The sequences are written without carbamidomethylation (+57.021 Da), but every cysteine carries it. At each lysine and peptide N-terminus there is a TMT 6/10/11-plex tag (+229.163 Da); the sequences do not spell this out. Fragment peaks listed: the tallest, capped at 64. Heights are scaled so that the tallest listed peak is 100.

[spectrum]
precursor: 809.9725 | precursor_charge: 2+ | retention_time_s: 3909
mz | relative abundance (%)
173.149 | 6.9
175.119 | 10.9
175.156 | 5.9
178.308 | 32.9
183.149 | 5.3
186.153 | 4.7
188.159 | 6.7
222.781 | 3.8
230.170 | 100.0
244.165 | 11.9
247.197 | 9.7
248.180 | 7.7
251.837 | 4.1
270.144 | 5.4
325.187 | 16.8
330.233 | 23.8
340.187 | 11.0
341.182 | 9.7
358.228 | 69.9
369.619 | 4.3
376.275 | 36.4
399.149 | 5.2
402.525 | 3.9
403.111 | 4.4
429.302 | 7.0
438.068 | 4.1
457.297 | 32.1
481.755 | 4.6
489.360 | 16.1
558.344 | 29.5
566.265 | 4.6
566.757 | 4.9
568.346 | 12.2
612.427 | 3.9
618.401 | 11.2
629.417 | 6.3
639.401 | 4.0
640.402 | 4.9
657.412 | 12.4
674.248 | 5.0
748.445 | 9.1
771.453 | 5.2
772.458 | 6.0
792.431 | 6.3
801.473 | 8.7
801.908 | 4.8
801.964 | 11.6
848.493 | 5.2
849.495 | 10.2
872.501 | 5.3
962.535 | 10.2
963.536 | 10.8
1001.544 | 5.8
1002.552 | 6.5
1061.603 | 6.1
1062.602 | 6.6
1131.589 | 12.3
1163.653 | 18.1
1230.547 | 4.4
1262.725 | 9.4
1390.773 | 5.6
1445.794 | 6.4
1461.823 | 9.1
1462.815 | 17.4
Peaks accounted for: 230.17 cleaved tag, 330.23 a1, 358.23 b1, 376.28 y1, 429.30 a2, 457.30 b2, 489.36 y2, 558.34 b3, 618.40 y3, 629.42 a4, 639.40 b4-H2O, 657.41 b4, 771.45 b5, 848.49 y5, 872.50 b6, 962.54 y6, 963.54 y6 13C, 1001.54 b7, 1002.55 b7 13C, 1061.60 y7, 1062.60 y7 13C
Candidate: QVTVNTEELK
Posterior probability: 99%
Other candidates: n/a
Modifications: only the fixed ones; Molecular formula: C65[13C]8H125N15[15N]2O23; Precursor error: -2.4 ppm; Matched intensity: 54%; Bonds covered: 9 of 9; Specificity: one end was not made by the enzyme

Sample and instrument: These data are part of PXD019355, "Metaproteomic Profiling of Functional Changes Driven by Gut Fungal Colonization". Organism of origin: Mus musculus. Recorded for this sample: material: jejunal tissue. The digest was prepared with trypsin. MS2 spectra: HCD, acquired on Orbitrap Fusion Lumos.